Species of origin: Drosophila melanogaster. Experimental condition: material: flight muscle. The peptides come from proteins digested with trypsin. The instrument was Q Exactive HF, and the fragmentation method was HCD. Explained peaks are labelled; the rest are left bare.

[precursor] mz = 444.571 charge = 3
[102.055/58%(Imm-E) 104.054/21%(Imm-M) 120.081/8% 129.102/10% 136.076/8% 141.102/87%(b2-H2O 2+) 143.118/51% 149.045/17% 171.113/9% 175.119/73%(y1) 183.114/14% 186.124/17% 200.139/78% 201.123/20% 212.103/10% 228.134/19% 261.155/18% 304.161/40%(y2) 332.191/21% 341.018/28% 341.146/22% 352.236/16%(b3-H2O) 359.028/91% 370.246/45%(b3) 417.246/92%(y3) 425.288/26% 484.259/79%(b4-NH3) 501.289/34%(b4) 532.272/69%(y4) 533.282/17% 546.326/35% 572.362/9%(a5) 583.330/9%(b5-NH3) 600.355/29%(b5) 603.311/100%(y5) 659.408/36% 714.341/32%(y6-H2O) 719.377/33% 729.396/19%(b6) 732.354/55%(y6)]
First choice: K[+57.0215]LAMVEADLER [0.60] or [+57.0215]-KLAMVEADLER [0.25]
The peaks do not settle the modification site.